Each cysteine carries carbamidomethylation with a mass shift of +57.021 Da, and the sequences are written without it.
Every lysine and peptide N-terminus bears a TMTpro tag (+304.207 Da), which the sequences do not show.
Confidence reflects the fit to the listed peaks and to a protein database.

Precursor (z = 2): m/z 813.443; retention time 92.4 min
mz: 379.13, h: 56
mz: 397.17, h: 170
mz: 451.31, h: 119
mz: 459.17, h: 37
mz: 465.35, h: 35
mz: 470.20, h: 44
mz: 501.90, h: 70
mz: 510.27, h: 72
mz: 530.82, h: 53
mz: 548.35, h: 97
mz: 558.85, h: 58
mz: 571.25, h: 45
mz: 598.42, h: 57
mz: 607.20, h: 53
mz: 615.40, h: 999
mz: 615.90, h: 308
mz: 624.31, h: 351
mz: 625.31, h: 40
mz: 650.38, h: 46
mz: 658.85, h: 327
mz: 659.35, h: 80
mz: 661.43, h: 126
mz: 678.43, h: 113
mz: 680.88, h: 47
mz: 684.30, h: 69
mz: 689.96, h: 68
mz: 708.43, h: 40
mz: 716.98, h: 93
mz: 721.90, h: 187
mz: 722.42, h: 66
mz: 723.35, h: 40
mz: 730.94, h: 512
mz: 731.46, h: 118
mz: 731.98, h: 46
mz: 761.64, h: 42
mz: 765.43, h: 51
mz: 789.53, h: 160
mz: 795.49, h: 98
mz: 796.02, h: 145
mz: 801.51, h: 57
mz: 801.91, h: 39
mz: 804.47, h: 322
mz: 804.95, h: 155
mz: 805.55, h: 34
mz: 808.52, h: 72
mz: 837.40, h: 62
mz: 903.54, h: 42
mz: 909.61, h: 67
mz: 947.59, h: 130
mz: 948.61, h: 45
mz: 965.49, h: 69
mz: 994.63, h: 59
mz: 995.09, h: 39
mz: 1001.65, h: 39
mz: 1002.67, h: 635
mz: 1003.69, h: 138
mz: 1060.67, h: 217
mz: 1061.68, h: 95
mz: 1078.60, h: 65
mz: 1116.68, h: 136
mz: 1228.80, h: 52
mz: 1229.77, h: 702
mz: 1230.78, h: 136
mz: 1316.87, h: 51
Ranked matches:
- TAALQNVNISGSF	99%
PTMs: only the fixed ones
Formula: C65[13C]7H117N17[15N]2O23
Matched intensity: 45%
Bonds covered: 8 of 12
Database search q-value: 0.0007
Order taken from the database: T1-A3, G11-F13
Peak identities: 379.13 is y4-18; 397.17 is y4; 510.27 is y5; 548.35 is b3; 607.20 is y6-17; 624.31 is y6; 625.31 is y6 isotope; 661.43 is b4; 761.64 is a5; 789.53 is b5; 804.47 is parent-18(2+); 837.40 is y8; 903.54 is b6; 965.49 is y9; 1002.67 is b7; 1003.69 is b7 isotope; 1060.67 is y10-18; 1061.68 is y10-18 isotope; 1078.60 is y10; 1116.68 is b8; 1229.77 is b9; 1230.78 is b9 isotope; 1316.87 is b10

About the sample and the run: Species sampled: Macaca mulatta. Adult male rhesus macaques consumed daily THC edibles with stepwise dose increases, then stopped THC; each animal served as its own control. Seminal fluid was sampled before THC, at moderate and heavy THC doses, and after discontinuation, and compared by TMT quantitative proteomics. Conditions of this sample: run type: fraction series; material: seminal fluid; mixed conditions: pre-THC, moderate THC, heavy THC and post-discontinuation samples plus pooled reference. The digestion used trypsin. The mass spectrometer used for acquisition was Orbitrap Fusion. Fragment masses are of low resolution, good to about 0.5 m/z.